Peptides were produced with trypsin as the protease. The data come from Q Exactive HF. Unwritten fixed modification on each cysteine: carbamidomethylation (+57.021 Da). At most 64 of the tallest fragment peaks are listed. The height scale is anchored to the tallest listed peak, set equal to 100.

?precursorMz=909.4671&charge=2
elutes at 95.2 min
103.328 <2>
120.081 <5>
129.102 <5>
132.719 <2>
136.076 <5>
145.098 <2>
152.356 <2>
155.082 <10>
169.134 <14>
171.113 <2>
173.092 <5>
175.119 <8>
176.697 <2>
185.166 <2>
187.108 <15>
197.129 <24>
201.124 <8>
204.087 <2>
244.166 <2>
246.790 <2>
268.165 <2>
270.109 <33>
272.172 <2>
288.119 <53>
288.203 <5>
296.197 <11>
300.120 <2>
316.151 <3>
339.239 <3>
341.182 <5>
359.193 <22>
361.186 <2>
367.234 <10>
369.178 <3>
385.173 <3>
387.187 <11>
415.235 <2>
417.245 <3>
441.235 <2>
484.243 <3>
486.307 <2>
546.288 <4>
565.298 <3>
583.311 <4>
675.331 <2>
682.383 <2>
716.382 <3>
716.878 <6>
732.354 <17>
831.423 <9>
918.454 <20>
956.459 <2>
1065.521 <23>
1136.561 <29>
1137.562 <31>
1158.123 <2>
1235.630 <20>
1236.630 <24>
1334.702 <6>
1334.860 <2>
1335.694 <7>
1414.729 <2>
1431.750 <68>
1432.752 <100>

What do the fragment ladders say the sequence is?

Taking the precursor at m/z 909.4671 with its charge of 2+, we get a neutral mass of 1816.920 Da.

Here is the y series, read from the C-terminus and starting from water plus a proton (19.018):
y1 175.119: +156.101 = R
y2 288.203: +113.084 = L/I
y3 417.245: +129.042 = E
y4 546.288: +129.043 = E
y5 675.331: +129.043 = E
y6 732.354: +57.023 = G
y7 831.423: +99.069 = V
y8 918.454: +87.031 = S
y9 1065.521: +147.067 = F
y10 1136.561: +71.040 = A
y11 1235.630: +99.069 = V
y12 1334.702: +99.072 = V
y13 1431.750: +97.048 = P
Delta mass, final y ion to intact peptide (MH+): 386.18 = a stretch that the mass alone does not identify

b ladder as read from the N-terminus, with a proton (1.007) as the base:
b2 173.092: +172.085 = a gap that may be A + T (this step gives no order)
b3 288.119: +115.027 = D
b4 387.187: +99.068 = V
b5 484.243: +97.056 = P
b6 583.311: +99.068 = V
b7 682.383: +99.072 = V

From these steps alone: [gap 172.085]DVPVVAFSVGEEELR. Read L as L or I.

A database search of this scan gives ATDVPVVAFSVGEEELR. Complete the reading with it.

The gap of 172.085 is AT, calculated 172.085.
Peptide mass: 1816.921 Da (calculated).

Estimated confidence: 99%
Fragment annotation: 120.081 = immonium F; 145.098 = a2; 155.082 = b2-H2O; 169.134 = int(VP-CO); 171.113 = int(VA); 173.092 = b2; 175.119 = y1; 187.108 = int(SV); 197.129 = int(VP); 270.109 = b3-H2O; 288.119 = b3; 288.203 = y2; 296.197 = int(VPV); 316.151 = int(TDV); 359.193 = a4; 367.234 = int(PVVA); 369.178 = b4-H2O; 387.187 = b4; 417.245 = y3; 484.243 = b5; 546.288 = y4; 565.298 = b6-H2O; 583.311 = b6; 675.331 = y5; 682.383 = b7; 716.382 = y13^2+; 732.354 = y6; 831.423 = y7; 918.454 = y8; 1065.521 = y9; 1136.561 = y10; 1137.562 = y10 M+1; 1235.630 = y11; 1236.630 = y11 M+1; 1334.702 = y12; 1335.694 = y12 M+1; 1414.729 = y13-NH3; 1431.750 = y13; 1432.752 = y13 M+1